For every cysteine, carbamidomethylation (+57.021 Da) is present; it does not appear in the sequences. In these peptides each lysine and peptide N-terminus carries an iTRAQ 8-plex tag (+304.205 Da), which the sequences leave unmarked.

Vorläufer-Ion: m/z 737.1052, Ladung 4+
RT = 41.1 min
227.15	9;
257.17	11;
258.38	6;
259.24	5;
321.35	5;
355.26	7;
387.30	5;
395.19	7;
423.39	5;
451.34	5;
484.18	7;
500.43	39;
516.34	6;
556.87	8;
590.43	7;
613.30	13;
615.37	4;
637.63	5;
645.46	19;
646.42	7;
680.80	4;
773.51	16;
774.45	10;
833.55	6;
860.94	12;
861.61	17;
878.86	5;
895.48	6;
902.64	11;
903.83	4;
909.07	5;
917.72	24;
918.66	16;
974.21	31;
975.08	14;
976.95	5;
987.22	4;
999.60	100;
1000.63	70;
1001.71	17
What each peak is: 516.34: y4+, 645.46: y5+ +E, 773.51: y6+ +Q, 902.64: y7+ +E, 999.60: y8+ +P, 500.43: y8++, 556.87: y9++ +L, 613.30: y10++ +L, 860.94: b12++, 917.72: b13++ +L, 974.21: b14++ +L, 646.42: y5+ iso1, 774.45: y6+ iso1, 903.83: y7+ iso1, 1000.63: y8+ iso1
Top hit: M[Oxidation]AEQHDLETDDDLLPEQEEVIR
Conf.: strong, 90%
PTMs: oxidation on M1; Chemical formula: C116[13C]7H197N32[15N]O48S; Precursor mass error: +0.1 ppm; Matched intensity: 66%; Cleavages seen: 7 of 21; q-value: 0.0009; Source protein: Ecm29 proteasome adaptor and scaffold (Ecpas, A0A8I6A123); Precursor neutral mass: 2944.392 Da; Residues the ladder does not order: M1-D12, E19-R22

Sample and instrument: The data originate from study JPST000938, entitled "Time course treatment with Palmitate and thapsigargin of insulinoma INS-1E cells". The material is from Rattus rattus. Digestion: trypsin. Instrument = LTQ Orbitrap Velos; fragmentation = CID. Fragment masses are of low resolution, good to about 0.5 m/z.